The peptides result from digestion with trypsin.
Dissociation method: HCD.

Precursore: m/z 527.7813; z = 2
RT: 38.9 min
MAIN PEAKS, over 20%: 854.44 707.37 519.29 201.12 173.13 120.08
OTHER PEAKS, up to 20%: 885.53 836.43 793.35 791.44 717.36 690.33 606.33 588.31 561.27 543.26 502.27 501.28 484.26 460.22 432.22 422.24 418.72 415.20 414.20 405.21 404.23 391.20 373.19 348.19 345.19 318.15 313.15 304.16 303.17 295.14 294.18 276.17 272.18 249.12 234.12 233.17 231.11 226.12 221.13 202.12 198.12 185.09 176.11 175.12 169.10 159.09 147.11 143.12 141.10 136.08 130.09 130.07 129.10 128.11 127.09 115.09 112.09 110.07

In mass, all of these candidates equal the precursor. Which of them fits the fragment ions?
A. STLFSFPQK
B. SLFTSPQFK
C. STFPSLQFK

Option B, SLFTSPQFK. Count of matched b and y ions: 3 for A, 9 for B and 3 for C.

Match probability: 99%
Annotated peaks: 173.13 (a2) | 120.08 (Imm-F) | 519.29 (y4) | 854.44 (y7) | 201.12 (b2) | 707.37 (y6) | 606.33 (y5) | 226.12 (internal PQ) | 294.18 (y2) | 129.10 (y1-H2O) | 221.13 (internal FT-CO) | 147.11 (y1) | 373.19 (internal PQF) | 249.12 (internal FT) | 130.09 (y1-NH3) | 836.43 (y7-H2O) | 231.11 (internal FT-H2O) | 588.31 (y5-H2O) | 405.21 (y3-NH3) | 422.24 (y3) | 198.12 (internal PQ-CO) | 313.15 (internal SPQ) | 295.14 (internal SPQ-H2O) | 460.22 (internal SPQF) | 404.23 (y3-H2O) | 501.28 (y4-H2O) | 502.27 (y4-NH3) | 185.09 (internal SP) | 276.17 (y2-H2O) | 418.72 (y7-H2O²⁺) | 348.19 (b3) | 414.20 (internal TSPQ)